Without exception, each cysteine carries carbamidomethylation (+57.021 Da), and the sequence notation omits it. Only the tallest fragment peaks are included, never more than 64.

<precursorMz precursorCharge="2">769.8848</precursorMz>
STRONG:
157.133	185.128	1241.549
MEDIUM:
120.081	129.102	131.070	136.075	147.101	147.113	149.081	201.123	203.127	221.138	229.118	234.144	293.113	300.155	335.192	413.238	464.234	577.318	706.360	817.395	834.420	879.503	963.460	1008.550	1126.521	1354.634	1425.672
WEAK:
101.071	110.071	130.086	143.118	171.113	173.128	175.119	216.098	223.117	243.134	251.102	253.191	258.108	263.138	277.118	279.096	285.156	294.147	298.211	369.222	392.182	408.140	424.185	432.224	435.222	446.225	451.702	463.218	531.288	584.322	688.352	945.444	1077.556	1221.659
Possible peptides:
1) IALDYEQELETSK, almost certain, 99%
Modified residues: none
Precursor error: +2.5 ppm
Matched intensity: 70%
Source protein: Actin-12 (ACT12, P53497)
Species: Arabidopsis thaliana
Peptide ends: one end was not made by the enzyme
Residues whose order the peaks leave open: none
Ion assignments: 101.071 = imm Q | 129.102 = y1-H2O | 130.086 = y1-NH3 | 136.075 = imm Y | 147.113 = y1 | 157.133 = a2 | 185.128 = b2 | 201.123 = int(LD-CO) | 229.118 = int(LD) | 234.144 = y2 | 243.134 = int(EL) | 251.102 = int(DY-CO) | 258.108 = int(EQ) | 279.096 = int(DY) | 293.113 = int(YE) | 298.211 = b3 | 300.155 = int(ALD) | 335.192 = y3 | 392.182 = int(LDY) | 408.140 = int(DYE) | 413.238 = b4 | 446.225 = y4-H2O | 463.218 = int(ALDY) | 464.234 = y4 | 577.318 = y5 | 688.352 = y6-H2O | 706.360 = y6 | 817.395 = y7-NH3 | 834.420 = y7 | 945.444 = y8-H2O | 963.460 = y8 | 1126.521 = y9 | 1241.549 = y10 | 1354.634 = y11 | 1425.672 = y12

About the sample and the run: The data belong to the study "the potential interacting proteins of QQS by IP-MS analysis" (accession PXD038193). The sample was taken from Arabidopsis thaliana. Conditions of this sample: material: anthers; time: flower stage 12-15; genotype: QQS overexpression (35S:QQS-GFP); extract: anti-GFP immunoprecipitation. Digested with trypsin. The instrument in this experiment was LTQ; ions were fragmented by HCD.